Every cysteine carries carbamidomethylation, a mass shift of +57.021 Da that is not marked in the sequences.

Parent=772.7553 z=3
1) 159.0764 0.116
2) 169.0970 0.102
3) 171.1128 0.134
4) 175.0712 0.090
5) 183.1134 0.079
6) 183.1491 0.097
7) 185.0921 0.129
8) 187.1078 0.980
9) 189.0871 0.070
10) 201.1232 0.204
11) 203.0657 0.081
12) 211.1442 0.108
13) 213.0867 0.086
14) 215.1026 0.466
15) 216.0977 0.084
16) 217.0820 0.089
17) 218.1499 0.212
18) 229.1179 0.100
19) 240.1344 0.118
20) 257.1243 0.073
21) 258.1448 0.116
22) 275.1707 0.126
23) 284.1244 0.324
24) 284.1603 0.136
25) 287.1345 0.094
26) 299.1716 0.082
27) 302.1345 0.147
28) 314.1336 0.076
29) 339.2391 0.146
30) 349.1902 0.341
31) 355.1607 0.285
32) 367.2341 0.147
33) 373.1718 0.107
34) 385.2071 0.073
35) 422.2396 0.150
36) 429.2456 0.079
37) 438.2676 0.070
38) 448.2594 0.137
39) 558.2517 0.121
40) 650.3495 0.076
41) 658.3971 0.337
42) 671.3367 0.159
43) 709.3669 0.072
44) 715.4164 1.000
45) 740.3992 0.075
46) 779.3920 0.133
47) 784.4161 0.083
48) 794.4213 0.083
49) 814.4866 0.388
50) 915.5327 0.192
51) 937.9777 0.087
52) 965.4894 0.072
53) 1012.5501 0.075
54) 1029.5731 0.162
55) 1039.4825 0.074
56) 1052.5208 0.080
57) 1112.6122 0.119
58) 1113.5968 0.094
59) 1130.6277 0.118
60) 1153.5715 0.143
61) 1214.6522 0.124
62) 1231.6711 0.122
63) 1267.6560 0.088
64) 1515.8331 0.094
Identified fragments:
- y2, 218.1499
- y3, 349.1902
- y4, 448.2594
- y6, 658.3971
- y7, 715.4164
- y8, 814.4866
- y9, 915.5327
- y10, 1029.5731
- y11, 1130.6277
- y12, 1231.6711
- b2, 215.1026
- b3, 302.1345
- b4, 373.1718
- b6, 558.2517
- b7, 671.3367
- b8, 784.4161
- y2-NH3, 201.1232
- y10-NH3, 1012.5501
- y11-H2O, 1112.6122
- y11-NH3, 1113.5968
- y12-NH3, 1214.6522
- b3-H2O, 284.1244
- b4-H2O, 355.1607
- a2, 187.1078
- int(SA), 159.0764
- int(GI), 171.1128
- int(PL-CO), 183.1491
- int(ST), 189.0871
- int(PL), 211.1442
- int(TN), 216.0977
- int(VSA-H2O), 240.1344
- int(AQG), 257.1243
- int(VSA), 258.1448
- int(SAQ), 287.1345
- int(QGI), 299.1716
- int(VGPL), 367.2341
Proposed sequence: DVSAQGIISTLTTNTVGPLVMAK [99%]
Observed mass: 2315.244 Da

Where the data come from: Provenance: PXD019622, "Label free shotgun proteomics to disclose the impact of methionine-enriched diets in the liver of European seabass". Species: Dicentrarchus labrax. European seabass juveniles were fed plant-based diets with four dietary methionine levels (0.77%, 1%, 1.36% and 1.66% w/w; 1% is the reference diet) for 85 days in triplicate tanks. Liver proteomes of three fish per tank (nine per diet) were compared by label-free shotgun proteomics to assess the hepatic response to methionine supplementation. The sample: material: liver; time: 85 days of feeding. Digestion of the proteins employed trypsin. Spectrometer: Q Exactive.